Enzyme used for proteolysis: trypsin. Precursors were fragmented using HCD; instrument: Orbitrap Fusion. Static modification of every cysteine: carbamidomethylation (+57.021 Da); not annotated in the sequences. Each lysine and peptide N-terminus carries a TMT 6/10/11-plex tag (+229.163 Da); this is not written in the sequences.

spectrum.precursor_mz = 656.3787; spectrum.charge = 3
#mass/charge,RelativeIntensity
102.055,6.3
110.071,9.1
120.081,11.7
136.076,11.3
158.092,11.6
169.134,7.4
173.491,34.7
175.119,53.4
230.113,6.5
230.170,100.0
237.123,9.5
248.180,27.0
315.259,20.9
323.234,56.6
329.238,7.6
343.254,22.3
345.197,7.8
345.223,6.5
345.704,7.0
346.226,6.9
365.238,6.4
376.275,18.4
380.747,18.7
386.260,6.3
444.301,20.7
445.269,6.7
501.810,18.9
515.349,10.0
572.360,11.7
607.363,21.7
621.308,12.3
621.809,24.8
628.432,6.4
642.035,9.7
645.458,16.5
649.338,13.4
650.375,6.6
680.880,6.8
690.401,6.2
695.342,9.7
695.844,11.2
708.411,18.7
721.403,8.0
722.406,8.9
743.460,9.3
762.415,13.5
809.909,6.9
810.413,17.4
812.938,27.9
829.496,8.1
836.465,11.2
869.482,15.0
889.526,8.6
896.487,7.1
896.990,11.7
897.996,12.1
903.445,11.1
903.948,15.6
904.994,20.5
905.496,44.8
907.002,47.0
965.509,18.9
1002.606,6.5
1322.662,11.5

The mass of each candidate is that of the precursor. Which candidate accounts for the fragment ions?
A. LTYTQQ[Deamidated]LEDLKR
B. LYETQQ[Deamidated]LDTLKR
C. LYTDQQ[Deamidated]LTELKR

A, that is, LTYTQQ[Deamidated]LEDLKR. Totals of matched b and y ions: 18 for A, 6 for B and 9 for C.

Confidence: good
Fragment annotation: 102.06 immonium E; 136.08 immonium Y; 158.09 y1-NH3; 175.12 y1; 230.11 TQ internal; 230.17 whole tag; 315.26 a1; 323.23 y3 2+; 343.25 b1; 380.75 y4 2+; 444.30 b2; 445.27 y5 2+; 501.81 y6 2+; 515.35 y2-NH3; 607.36 b3; 628.43 y3-NH3; 645.46 y3; 650.38 prec-H2O 3+; 680.88 y9 2+; 690.40 b4-H2O; 708.41 b4; 743.46 y4-NH3; 762.42 y10 2+; 812.94 y11 2+; 836.47 b5; 889.53 y5; 965.51 b6; 1002.61 y6; 1322.66 b9